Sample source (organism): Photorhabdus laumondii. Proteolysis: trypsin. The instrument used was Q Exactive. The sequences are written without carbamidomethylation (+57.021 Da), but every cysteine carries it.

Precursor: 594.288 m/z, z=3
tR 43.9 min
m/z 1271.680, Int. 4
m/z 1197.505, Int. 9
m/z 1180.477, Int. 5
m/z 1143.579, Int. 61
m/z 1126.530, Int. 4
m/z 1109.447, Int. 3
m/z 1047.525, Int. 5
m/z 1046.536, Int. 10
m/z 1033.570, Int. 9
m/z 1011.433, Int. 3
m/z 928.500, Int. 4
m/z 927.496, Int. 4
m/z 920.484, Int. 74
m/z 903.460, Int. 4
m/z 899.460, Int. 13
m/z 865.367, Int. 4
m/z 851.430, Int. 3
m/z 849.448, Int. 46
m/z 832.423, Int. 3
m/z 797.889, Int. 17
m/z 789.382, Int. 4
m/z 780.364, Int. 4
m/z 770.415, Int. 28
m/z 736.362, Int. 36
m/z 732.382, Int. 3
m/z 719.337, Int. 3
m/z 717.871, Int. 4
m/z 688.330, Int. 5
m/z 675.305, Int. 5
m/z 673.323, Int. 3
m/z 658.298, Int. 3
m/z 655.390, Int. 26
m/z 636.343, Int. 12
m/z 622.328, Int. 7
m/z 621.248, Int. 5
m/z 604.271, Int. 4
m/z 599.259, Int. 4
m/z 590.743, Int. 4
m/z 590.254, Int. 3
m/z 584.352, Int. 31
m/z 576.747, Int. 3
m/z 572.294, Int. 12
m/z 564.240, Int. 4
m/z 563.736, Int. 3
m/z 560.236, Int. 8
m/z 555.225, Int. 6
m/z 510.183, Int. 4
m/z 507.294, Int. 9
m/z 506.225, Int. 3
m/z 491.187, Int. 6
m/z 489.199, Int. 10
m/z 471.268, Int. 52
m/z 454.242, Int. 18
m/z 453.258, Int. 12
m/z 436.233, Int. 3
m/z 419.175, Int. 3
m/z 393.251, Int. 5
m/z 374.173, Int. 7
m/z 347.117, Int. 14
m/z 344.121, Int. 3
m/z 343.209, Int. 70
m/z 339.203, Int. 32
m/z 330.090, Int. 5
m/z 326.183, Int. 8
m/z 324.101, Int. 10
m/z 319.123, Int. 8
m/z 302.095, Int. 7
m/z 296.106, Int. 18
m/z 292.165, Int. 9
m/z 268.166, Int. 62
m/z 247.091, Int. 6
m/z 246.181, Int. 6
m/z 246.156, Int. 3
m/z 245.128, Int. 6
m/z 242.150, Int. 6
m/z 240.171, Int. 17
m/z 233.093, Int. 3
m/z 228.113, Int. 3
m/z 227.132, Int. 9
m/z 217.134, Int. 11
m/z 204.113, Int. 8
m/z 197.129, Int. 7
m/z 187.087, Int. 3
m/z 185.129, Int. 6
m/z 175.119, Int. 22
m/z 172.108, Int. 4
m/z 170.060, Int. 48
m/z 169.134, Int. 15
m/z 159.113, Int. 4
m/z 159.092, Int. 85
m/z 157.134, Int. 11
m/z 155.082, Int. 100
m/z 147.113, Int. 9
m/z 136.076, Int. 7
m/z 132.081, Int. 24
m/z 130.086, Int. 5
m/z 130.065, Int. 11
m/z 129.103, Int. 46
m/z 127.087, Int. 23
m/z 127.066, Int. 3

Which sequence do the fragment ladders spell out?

Precursor m/z = 594.288, charge = 3+, neutral mass = 1779.842 Da.

y-ion series, C-terminus onward, starting at 19.018 (water plus a proton):
y1 175.119: +156.101 = R
y2 246.156: +71.037 = A
y3 343.209: +97.053 = P
y4 471.268: +128.059 = Q
y5 584.352: +113.084 = L/I
y6 655.390: +71.038 = A
y7 770.415: +115.025 = D
y8 899.460: +129.045 = E
y9 1046.536: +147.076 = F
y10 1143.579: +97.043 = P
y11 1271.680: +128.101 = K
Step from the final y ion to the whole peptide (MH+): 509.17 = an open gap

Here is the b series, read from the N-terminus and starting from a proton (1.007):
b2 347.117: +346.110 = a gap, perhaps C(+57.02) + W
b3 510.183: +163.066 = Y
b? 1011.433: +501.250 = an open gap
b? 1197.505: +186.072 = a gap, perhaps W, or A + D, or E + G

These singly charged ions give only part of the sequence: <346.110>YKPFEDALQPAR. Read L as L or I.

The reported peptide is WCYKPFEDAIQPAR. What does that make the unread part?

346.110 = WC(+57.02) (calculated 346.110)
Whole peptide: calculated 1779.840 Da, measured 1779.842.

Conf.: confident, 99%
Peak labels:
| m/z | ion |
|---|---|
| 136.076 | imm Y |
| 157.134 | internal AI-CO |
| 159.092 | imm W |
| 172.108 | y3(2+) |
| 175.119 | y1 |
| 185.129 | internal AI |
| 217.134 | internal PF-CO |
| 242.150 | internal IQ |
| 245.128 | internal PF |
| 246.156 | y2 |
| 292.165 | internal YK |
| 296.106 | internal CY-CO |
| 319.123 | a2 |
| 324.101 | internal CY |
| 326.183 | y3-NH3 |
| 339.203 | internal IQP |
| 343.209 | y3 |
| 347.117 | b2 |
| 374.173 | internal PFE |
| 453.258 | y4-H2O |
| 454.242 | y4-NH3 |
| 471.268 | y4 |
| 489.199 | internal PFED |
| 506.225 | b7(2+) |
| 510.183 | b3 |
| 555.225 | b8-NH3(2+) |
| 560.236 | internal PFEDA |
| 563.736 | b8(2+) |
| 564.240 | b8(2+)+i |
| 572.294 | y10(2+) |
| 584.352 | y5 |
| 590.254 | b9-H2O(2+) |
| 590.743 | b9-NH3(2+) |
| 599.259 | b9(2+) |
| 621.248 | b4-NH3 |
| 636.343 | y11(2+) |
| 655.390 | y6 |
| 673.323 | internal PFEDAI |
| 717.871 | y12(2+) |
| 770.415 | y7 |
| 789.382 | y13-NH3(2+) |
| 797.889 | y13(2+) |
| 865.367 | b6-NH3 |
| 899.460 | y8 |
| 1011.433 | b7 |
| 1046.536 | y9 |
| 1047.525 | y9+i |
| 1109.447 | b8-NH3 |
| 1143.579 | y10 |
| 1180.477 | b9-NH3 |
| 1197.505 | b9 |
| 1271.680 | y11 |